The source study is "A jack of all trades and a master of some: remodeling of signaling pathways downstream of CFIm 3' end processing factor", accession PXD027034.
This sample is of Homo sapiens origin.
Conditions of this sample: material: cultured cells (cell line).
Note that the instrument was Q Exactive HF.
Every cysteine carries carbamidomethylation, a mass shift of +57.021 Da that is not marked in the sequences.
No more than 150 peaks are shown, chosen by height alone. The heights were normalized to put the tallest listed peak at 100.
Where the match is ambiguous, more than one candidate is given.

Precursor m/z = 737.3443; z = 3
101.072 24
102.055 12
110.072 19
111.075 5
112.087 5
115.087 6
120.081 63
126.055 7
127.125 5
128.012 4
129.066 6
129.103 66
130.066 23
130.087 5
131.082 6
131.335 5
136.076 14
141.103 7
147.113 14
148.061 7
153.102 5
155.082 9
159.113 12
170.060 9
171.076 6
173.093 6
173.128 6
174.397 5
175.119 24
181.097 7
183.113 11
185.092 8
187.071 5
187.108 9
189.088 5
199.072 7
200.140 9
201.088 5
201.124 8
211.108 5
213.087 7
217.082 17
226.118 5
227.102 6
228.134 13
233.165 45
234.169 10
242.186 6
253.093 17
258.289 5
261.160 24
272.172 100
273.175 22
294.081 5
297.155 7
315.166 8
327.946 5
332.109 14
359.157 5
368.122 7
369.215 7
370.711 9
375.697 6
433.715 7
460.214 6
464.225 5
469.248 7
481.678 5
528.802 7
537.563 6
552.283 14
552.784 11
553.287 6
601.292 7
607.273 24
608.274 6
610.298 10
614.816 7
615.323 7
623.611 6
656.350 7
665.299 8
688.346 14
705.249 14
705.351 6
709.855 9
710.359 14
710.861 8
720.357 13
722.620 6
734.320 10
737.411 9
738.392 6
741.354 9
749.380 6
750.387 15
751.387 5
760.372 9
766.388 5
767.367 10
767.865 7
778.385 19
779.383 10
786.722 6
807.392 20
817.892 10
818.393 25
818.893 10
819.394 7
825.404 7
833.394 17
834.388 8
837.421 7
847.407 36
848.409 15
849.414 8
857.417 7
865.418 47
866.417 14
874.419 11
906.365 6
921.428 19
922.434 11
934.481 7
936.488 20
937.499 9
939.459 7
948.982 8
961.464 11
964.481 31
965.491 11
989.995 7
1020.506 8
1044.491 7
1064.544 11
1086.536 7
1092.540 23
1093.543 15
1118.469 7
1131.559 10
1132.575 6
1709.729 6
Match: GSYRGGSISVQVNSIKFDS(+79.97)E - high
Mods: phosphorylation on S19
Intensity explained: 36%
Backbone bonds with an ion: 8 of 19
Source protein: Nucleolar and coiled-body phosphoprotein 1 (NOLC1, Q14978)
Location: 680-699
Organism: Homo sapiens
Precursor neutral mass: 2209.011 Da
Order not fixed by the main ion series: G1-R4, G5-S7, V12-I15, K16-S19
Fragment matches:
101.072 → imm Q
102.055 → imm E
112.087 → imm R-NH3
120.081 → imm F
136.076 → imm Y
148.061 → y1
217.082 → y2-H3PO4
297.155 → int SVQ-H2O
315.166 → int SVQ
332.109 → y3-H3PO4
464.225 → b4
607.273 → y5-H3PO4
608.274 → y5-H3PO4 M+1
665.299 → b7
705.249 → y5
720.357 → y6-H3PO4
750.387 → a8
751.387 → a8 M+1
760.372 → b8-H2O
778.385 → b8
779.383 → b8 M+1
807.392 → y7-H3PO4
837.421 → a9
847.407 → b9-H2O
848.409 → b9-H2O M+1
849.414 → b9-H2O M+2
865.418 → b9
866.417 → b9 M+1
921.428 → y8-H3PO4
922.434 → y8-H3PO4 M+1
936.488 → a10
937.499 → a10 M+1
964.481 → b10
965.491 → b10 M+1
1020.506 → y9-H3PO4
1064.544 → a11
1092.540 → b11
1093.543 → b11 M+1
1118.469 → y9